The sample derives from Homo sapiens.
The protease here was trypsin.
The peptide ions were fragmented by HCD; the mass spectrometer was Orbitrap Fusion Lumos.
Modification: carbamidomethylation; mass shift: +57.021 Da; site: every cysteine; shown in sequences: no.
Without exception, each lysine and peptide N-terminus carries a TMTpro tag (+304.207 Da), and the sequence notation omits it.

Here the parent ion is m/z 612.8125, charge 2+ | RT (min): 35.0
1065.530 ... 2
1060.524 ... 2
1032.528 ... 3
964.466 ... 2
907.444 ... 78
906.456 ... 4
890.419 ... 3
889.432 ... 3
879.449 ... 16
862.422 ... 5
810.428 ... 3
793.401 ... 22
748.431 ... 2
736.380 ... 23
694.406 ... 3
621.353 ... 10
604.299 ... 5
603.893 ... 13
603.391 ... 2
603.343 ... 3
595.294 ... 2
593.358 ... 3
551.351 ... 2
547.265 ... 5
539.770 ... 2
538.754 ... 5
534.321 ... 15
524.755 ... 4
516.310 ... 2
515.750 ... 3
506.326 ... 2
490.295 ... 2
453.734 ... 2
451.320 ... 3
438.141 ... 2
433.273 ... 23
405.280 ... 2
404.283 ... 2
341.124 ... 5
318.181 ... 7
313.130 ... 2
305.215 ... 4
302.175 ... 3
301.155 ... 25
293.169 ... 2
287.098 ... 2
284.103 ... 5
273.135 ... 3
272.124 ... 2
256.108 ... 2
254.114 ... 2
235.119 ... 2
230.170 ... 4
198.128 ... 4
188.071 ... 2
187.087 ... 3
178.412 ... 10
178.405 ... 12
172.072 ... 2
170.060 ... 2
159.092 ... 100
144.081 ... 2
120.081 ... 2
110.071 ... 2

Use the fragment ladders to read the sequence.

Precursor at m/z 612.8125 and 2+, hence neutral mass 1223.610 Da.

In the b series, reading runs from the N-terminus and begins at a proton (1.007):
b1 433.273: +432.266 = Q with the terminal +304.21
b2 534.321: +101.048 = T
b3 621.353: +87.032 = S
b4 736.380: +115.027 = D
b5 793.401: +57.021 = G
b6 907.444: +114.043 = N
Remaining mass between the last b ion and MH+ - H2O: 299.16 = tentatively L/I + W, order unknown

These steps get as far as QTSDGN[gap 299.16], leaving the gaps open.

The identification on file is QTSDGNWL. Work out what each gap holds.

299.16: WL, 299.163 by calculation
Whole peptide: calculated 1223.611 Da, measured 1223.610.

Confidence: very high
Ions assigned: 159.092 imm W, 907.444 b6, 433.273 b1, 736.380 b4, 793.401 b5, 879.449 a6, 534.321 b2, 621.353 b3, 318.181 y2, 604.299 prec-17^2, 305.215 intact tag, 890.419 b6-17, 889.432 b6-18, 603.343 b3-18, 593.358 a3, 405.280 a1, 516.310 b2-18, 172.072 internal-GN, 287.098 internal-DGN, 506.326 a2